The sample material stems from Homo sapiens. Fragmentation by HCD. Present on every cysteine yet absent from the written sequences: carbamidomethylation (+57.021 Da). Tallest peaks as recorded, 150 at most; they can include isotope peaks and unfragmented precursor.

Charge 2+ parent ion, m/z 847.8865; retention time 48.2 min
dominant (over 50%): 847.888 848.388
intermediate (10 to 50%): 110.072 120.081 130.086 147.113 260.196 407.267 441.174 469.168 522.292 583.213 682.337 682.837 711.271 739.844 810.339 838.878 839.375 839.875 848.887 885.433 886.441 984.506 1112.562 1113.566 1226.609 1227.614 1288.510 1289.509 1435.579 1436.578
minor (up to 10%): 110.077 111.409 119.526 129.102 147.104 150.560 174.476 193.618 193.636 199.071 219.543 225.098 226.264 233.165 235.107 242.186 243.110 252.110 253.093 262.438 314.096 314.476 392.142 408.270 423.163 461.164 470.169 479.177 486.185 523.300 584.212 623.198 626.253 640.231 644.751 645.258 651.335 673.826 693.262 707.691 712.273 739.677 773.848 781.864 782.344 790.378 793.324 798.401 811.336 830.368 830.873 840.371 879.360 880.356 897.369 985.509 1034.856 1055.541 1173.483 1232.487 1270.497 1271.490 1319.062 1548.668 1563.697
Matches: {"DTDHNGAVSFEDFIK": "99%"}
Formula: C74H107N19O27
Calculated mass: 1693.7584 Da
Matched intensity: 94%
Cleavages seen: 14 of 14
Order not fixed by the main ion series: none
What each peak is:
* 848.39 = p^2 isotope
* 847.89 = p^2
* 1112.56 = y10
* 1226.61 = y11
* 839.38 = p-NH3^2
* 810.34 = b8
* 1288.51 = b12
* 583.21 = b5
* 885.43 = y7
* 469.17 = b4
* 711.27 = b7
* 120.08 = immonium F
* 1227.61 = y11 isotope
* 407.27 = y3
* 147.11 = y1
* 848.89 = p^2 2nd isotope
* 682.34 = y12^2
* 682.84 = y12^2 isotope
* 839.88 = p-NH3^2 isotope
* 984.51 = y8
* 1435.58 = b13
* 441.17 = a4
* 522.29 = y4
* 110.07 = immonium H
* 739.84 = y13^2
* 838.88 = p-H2O^2
* 260.20 = y2
* 886.44 = y7 isotope
* 1289.51 = b12 isotope
* 1113.57 = y10 isotope
* 130.09 = y1-NH3
* 1436.58 = b13 isotope
* 1271.49 = b12-NH3
* 129.10 = y1-H2O
* 879.36 = b9-H2O
* 1548.67 = b14
* 644.75 = b12^2
* 798.40 = y6
* 479.18 = SFED internal
* 985.51 = y8 isotope
* 1055.54 = y9
* 811.34 = b8 isotope
* 651.34 = y5
* 712.27 = b7 isotope
* 252.11 = HN internal
* 790.38 = y14^2
* 897.37 = b9
* 640.23 = b6
* 253.09 = DH internal
* 880.36 = b9-H2O isotope
* 235.11 = SF internal
* 782.34 = a8
* 781.86 = y14-NH3^2
* 1173.48 = b11
* 1270.50 = b12-H2O
* 225.10 = DH-CO internal
* 199.07 = b2-H2O
* 840.37 = p-NH3^2 2nd isotope
* 470.17 = b4 isotope
* 693.26 = b7-H2O
* 584.21 = b5 isotope
* 673.83 = y12-NH3^2
* 408.27 = y3 isotope
* 645.26 = b12^2 isotope
* 623.20 = b6-NH3
* 523.30 = y4 isotope
* 242.19 = y2-H2O
* 314.10 = b3-H2O
* 243.11 = NGA internal